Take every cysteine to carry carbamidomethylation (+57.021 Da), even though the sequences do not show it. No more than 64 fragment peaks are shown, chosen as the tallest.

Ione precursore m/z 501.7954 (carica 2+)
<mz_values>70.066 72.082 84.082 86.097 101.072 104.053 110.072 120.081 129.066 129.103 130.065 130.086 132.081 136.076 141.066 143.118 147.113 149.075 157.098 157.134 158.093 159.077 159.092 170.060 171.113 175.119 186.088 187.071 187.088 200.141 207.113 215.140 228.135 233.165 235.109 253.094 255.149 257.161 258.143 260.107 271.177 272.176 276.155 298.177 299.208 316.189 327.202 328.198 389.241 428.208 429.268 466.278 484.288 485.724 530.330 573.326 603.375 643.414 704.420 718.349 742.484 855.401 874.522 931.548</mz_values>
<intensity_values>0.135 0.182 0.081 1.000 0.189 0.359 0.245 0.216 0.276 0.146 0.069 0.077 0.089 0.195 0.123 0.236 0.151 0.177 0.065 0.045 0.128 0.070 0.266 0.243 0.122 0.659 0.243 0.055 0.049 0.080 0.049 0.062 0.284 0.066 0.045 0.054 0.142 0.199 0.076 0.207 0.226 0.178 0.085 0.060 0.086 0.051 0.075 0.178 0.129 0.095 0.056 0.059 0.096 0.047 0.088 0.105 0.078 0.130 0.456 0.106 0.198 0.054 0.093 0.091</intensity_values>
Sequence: AGGLTTILEK (confidence 99%)
Modified residues: none | Chemical formula: C44H79N11O15 | Mass error: +0.5 ppm | Bonds covered: 8 of 9 | Source protein: Galactarate dehydratase (Pden_4928, A1BBU4) | Location: 358-367 | Order not shown by the fragments: T6-I7
Annotated peaks:
immonium K-NH3: 84.082
immonium L/I: 86.097
a2: 101.072
b2: 129.066
y1-H2O: 129.103
y1-NH3: 130.086
y1: 147.113
a3: 158.093
b3: 186.088
internal GGL: 228.135
y2-H2O: 258.143
y2: 276.155
internal LTT-H2O: 298.177
internal LTT: 316.189
y3: 389.241
y9++: 466.278
y5: 603.375
y6: 704.420
y8: 874.522
y9: 931.548

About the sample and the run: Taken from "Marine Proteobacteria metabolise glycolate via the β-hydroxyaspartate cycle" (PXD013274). Taxonomy: Paracoccus denitrificans PD1222. Recorded for this sample: strain: PD1222; material: cells; time: mid-exponential phase; extract: SDS lysate, tryptic peptides (SP3). The proteins underwent trypsin digestion. The spectra were recorded on Q Exactive.